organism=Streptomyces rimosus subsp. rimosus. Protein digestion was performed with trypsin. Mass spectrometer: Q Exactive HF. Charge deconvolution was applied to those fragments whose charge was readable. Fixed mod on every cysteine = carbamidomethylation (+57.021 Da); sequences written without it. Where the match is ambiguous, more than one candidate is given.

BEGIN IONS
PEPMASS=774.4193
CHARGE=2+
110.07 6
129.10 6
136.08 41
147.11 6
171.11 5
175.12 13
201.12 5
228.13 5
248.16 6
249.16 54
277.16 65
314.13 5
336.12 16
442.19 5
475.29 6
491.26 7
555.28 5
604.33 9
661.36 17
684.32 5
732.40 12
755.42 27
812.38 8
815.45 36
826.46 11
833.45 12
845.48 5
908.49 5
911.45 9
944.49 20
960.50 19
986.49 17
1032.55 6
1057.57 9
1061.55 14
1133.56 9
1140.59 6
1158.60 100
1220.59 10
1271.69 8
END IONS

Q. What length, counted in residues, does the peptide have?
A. A total of 13 residues.

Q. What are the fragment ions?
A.
y1-H2O: 129.10
imm. Y: 136.08
y1: 147.11
internal-VT: 201.12
internal-QV: 228.13
y2: 248.16
a2: 249.16
b2: 277.16
internal-PTDQ: 442.19
y4: 475.29
internal-PTDQL: 555.28
y5: 604.33
internal-PTDQLE: 684.32
y7: 845.48
y8: 960.50
y9: 1061.55
y10-H2O: 1140.59
y10: 1158.60
y11: 1271.69

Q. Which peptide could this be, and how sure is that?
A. LYIPTDQLEQVTK, very high

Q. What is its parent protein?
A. Transcription-repair-coupling factor (mfd, A0ABY3Z5S4), residues 550 to 562.

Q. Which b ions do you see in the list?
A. b2.

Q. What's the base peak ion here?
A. m/z 1158.60 is labelled y10, which refers to the last 10 residues (PTDQLEQVTK), charge 1+.

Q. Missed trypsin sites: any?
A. None present.